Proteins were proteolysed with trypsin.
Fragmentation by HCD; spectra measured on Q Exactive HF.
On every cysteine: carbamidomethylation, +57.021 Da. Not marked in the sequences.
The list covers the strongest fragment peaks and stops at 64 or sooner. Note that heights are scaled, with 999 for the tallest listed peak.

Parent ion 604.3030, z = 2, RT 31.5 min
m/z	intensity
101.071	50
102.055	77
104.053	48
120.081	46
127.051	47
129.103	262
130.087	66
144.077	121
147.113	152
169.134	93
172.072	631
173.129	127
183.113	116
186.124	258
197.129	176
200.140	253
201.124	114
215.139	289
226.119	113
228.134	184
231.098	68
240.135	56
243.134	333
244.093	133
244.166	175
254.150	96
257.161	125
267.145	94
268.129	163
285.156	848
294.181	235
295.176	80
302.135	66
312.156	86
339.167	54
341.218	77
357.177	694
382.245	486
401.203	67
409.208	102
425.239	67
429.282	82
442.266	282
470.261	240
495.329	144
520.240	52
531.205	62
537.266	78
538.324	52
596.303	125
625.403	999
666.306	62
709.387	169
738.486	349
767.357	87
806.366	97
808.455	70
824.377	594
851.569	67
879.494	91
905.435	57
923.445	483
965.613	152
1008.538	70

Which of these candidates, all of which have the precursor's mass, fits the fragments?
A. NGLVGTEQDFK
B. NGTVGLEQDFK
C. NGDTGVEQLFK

(A)

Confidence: 99%
Explained peaks:
147.113	y1
294.181	y2
409.208	y3
537.266	y4
666.306	y5
767.357	y6
824.377	y7
923.445	y8
172.072	b2
285.156	b3
129.103	y1-H2O
130.087	y1-NH3
520.240	y4-NH3
806.366	y7-H2O
905.435	y8-H2O
267.145	b3-H2O
268.129	b3-NH3
144.077	a2
257.161	a3
101.071	immonium Q
102.055	immonium E
120.081	immonium F
Probably mixed in: VTEAVLSAQYK (2+, m/z 604.83): b2 201.124, b4 401.203, y5 596.303, y6 709.387, y7 808.455, y8 879.494, y9 1008.538